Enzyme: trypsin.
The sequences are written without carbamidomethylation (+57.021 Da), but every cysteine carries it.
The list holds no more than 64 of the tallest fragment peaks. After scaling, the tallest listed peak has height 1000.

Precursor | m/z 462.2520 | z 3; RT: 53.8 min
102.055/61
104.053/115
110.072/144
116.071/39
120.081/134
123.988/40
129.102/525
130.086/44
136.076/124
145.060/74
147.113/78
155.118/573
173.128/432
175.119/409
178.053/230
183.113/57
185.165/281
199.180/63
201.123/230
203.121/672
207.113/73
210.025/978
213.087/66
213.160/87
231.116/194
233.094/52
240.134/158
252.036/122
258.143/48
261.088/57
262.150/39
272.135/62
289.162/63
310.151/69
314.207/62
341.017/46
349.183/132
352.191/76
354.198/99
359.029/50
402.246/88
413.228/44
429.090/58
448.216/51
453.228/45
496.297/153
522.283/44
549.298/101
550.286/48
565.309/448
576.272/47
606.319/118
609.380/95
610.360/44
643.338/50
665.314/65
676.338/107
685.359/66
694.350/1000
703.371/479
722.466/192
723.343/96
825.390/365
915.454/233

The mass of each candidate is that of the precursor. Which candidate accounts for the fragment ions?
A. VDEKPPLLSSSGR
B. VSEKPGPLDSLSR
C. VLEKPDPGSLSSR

VLEKPDPGSLSSR (C). Looking at matched b and y ions, we get 3 for A, 3 for B and 11 for C.

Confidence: confident, 99%
Assignments: 175.119 (y1); 262.150 (y2); 349.183 (y3); 549.298 (y5); 606.319 (y6); 703.371 (y7); 352.191 (y7 2+); 915.454 (y9); 522.283 (y10 2+); 643.338 (y12 2+); 213.160 (b2); 685.359 (y7-H2O); 185.165 (a2); 314.207 (a3); 240.134 (internal GSL-H2O); 258.143 (internal GSL); 102.055 (imm. E)